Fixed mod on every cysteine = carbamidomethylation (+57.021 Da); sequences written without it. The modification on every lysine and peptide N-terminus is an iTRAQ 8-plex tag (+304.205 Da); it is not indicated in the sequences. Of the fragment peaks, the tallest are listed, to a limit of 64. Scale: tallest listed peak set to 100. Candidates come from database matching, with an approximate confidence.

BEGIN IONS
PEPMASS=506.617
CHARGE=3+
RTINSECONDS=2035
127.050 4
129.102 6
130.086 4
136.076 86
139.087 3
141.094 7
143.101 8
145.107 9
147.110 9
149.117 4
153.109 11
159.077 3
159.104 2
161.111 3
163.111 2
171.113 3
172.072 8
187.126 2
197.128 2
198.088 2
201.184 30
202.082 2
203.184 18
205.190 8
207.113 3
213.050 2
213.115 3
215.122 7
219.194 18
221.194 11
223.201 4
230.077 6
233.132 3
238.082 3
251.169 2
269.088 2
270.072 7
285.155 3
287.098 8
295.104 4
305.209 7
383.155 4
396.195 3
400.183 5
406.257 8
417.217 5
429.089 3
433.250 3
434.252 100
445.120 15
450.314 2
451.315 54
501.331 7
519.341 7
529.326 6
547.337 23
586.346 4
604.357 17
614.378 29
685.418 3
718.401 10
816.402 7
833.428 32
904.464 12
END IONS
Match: ELGNDAYK
ID confidence: secure
Modified residues: only the fixed ones; Calculated monoisotopic mass: 1516.8347 Da; Share of listed intensity explained: 64%; Source protein: Stress-induced-phosphoprotein 1 (Stip1, O35814); Residues: 230-237; Precursor neutral mass: 1516.829 Da; Order not shown by the fragments: none
Assignments: 136.076 imm(Y), 171.113 LG internal, 172.072 GN internal, 202.082 ND-CO internal, 230.077 ND internal, 285.155 LGN internal, 287.098 GND internal, 305.209 tag ion, 400.183 LGND internal, 406.257 a1, 434.252 b1, 451.315 y1, 519.341 a2, 529.326 b2-H2O, 547.337 b2, 586.346 b3-H2O, 604.357 b3, 614.378 y2, 685.418 y3, 718.401 b4, 816.402 b5-NH3, 833.428 b5, 904.464 b6

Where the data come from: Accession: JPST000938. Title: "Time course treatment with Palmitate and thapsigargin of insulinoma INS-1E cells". The material is from Rattus rattus. The sample: material: INS-1E insulinoma cells; strain: INS-1E. Digestion enzyme: trypsin. The spectra come from LTQ Orbitrap Velos, and fragmentation was by HCD.